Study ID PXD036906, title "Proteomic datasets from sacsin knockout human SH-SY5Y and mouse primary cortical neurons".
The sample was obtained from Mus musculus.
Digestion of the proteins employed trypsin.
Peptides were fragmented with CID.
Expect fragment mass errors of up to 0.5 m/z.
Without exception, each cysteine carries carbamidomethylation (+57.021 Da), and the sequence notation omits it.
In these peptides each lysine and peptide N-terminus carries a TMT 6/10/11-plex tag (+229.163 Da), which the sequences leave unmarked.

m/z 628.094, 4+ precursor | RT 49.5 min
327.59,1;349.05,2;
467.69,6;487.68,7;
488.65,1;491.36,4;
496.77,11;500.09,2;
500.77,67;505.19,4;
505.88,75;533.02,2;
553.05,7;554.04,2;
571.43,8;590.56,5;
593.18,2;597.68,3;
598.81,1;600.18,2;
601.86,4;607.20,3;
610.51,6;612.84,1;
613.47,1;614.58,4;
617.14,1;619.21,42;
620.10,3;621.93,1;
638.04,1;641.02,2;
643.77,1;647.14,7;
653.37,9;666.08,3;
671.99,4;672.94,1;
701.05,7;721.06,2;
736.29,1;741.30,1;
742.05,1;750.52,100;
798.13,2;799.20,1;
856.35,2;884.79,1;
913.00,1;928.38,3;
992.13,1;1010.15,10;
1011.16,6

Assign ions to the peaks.
ion	m/z
b9++	750.52
y10++	505.88
b9+++	500.77
y10-H2O++	496.77
y10	1010.15
b14+++	653.37
b11+++	571.43
b8++	701.05
y10 iso1	1011.16

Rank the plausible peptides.
KREPLNFGVPDGSTGFSSR
Probability: 99%

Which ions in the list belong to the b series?
b8, b9, b11 and b14.

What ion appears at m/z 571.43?
Peak m/z 571.43 -> b11+++: the first 11 residues (KREPLNFGVPD), charge 3+.

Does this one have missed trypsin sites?
After K1 and R2; 2 in total.